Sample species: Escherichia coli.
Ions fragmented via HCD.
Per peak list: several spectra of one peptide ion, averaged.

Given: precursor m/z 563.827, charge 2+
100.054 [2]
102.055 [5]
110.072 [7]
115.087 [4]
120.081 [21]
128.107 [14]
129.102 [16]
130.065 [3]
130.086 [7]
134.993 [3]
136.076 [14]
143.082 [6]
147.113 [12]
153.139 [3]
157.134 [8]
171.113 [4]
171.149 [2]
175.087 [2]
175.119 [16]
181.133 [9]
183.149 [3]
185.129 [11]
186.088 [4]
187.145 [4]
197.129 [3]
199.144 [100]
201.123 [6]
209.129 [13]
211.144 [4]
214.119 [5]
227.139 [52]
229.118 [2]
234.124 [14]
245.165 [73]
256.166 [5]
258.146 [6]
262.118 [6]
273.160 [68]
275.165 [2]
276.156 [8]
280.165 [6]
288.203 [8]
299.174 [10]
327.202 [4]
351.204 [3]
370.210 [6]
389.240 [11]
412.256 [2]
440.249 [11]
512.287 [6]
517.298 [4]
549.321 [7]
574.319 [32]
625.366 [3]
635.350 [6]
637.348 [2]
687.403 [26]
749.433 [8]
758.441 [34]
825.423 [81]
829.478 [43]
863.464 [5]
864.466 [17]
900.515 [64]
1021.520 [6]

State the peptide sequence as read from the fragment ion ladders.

The precursor is at m/z 563.827, its charge is 2+, and its neutral mass is 1125.639 Da.

Here is the y series, read from the C-terminus and starting from water plus a proton (19.018):
y1 147.113: +128.095 = K
y2 276.156: +129.043 = E
y3 389.240: +113.084 = L/I
y4 517.298: +128.058 = Q
y5 574.319: +57.021 = G
y6 687.403: +113.084 = L/I
y7 758.441: +71.038 = A
y8 829.478: +71.037 = A
y9 900.515: +71.037 = A
Subtracting the last y ion from MH+: 226.13 = an unresolved gap

b ions, from the N-terminus, starting at a proton (1.007):
b(n) 227.139: +226.132 = an unresolved gap
b(n) 440.249: +213.110 = tentatively G + R, or N + V, order unknown

What the steps support is [226.132]AAALGQLEK; they leave the rest open. Each L may be isoleucine.

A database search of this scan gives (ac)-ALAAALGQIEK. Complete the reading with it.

The gap of 226.132 is (ac)-AL, calculated 226.132.
The peptide's calculated mass is 1125.639 Da.

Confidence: 0.99
Peak labels: 147.11 (y(1)) | 276.16 (y(2)) | 389.24 (y(3)) | 517.30 (y(4)) | 574.32 (y(5)) | 687.40 (y(6)) | 758.44 (y(7)) | 829.48 (y(8)) | 900.52 (y(9)) | 227.14 (b(2)) | 440.25 (b(5)) | 129.10 (y(1)-H2O) | 130.09 (y(1)-NH3) | 258.15 (y(2)-H2O) | 209.13 (b(2)-H2O) | 280.17 (b(3)-H2O) | 351.20 (b(4)-H2O) | 199.14 (a(2)) | 412.26 (a(5)) | 115.09 (internal AA-CO) | 143.08 (internal AA) | 157.13 (internal LA-CO) | 171.11 (internal LG) | 185.13 (internal LA) | 186.09 (internal GQ) | 214.12 (internal AAA) | 256.17 (internal LAA) | 299.17 (internal LGQ) | 327.20 (internal LAAA) | 370.21 (internal ALGQ) | 102.06 (immonium E)